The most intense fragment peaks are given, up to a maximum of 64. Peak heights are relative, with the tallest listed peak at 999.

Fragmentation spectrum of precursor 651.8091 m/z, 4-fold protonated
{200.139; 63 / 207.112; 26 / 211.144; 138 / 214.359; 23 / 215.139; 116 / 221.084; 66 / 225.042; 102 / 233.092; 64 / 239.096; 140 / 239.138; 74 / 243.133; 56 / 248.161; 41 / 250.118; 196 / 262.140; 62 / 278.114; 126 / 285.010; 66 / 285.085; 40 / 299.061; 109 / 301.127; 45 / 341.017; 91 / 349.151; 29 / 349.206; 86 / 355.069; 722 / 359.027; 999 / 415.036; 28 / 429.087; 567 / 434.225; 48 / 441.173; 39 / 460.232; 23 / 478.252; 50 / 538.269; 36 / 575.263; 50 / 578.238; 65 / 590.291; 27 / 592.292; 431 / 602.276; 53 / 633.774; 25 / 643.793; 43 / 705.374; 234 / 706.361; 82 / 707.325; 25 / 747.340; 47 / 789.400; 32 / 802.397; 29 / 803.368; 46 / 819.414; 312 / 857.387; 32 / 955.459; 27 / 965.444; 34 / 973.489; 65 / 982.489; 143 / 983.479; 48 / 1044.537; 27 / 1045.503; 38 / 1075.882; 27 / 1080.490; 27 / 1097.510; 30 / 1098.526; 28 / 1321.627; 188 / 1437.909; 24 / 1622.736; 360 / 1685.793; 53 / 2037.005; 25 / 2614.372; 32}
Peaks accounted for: 248.161 is y2+, 349.206 is y3+, 478.252 is y4+, 592.292 is y5+, 705.374 is y6+, 819.414 is y7+, 982.489 is y8+, 1097.510 is y9+, 278.114 is b2+, 441.173 is b3+, 578.238 is b4+, 803.368 is b6+, 973.489 is b8+, 1321.627 is b11+, 1622.736 is b13+, 460.232 is y4-H2O+, 575.263 is y5-NH3+, 802.397 is y7-NH3+, 965.444 is y8-NH3+, 1080.490 is y9-NH3+, 633.774 is y10-NH3++, 250.118 is a2+, 349.151 is int. SFN
Best hit: NYYHKPVASFNWDYNINETTK [very high, 99%]
PTMs: none; Molecular formula: C120H166N30O36; Matched intensity: 38%; Taxon: Flavobacterium johnsoniae; Precursor neutral mass: 2603.207 Da

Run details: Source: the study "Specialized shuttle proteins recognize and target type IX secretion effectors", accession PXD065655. Source organism: Flavobacterium johnsoniae. The sample: strain: CJ1827 (streptomycin-resistant derivative of ATCC 17061); material: cell lysate; medium: Casitone Yeast Extract (CYE); extract: anti-GFP co-immunoprecipitation after DSSO cross-linking. The peptides result from digestion with trypsin. MS used: Q Exactive Plus. Fragments with a clear isotope pattern were recalculated as singly charged ions.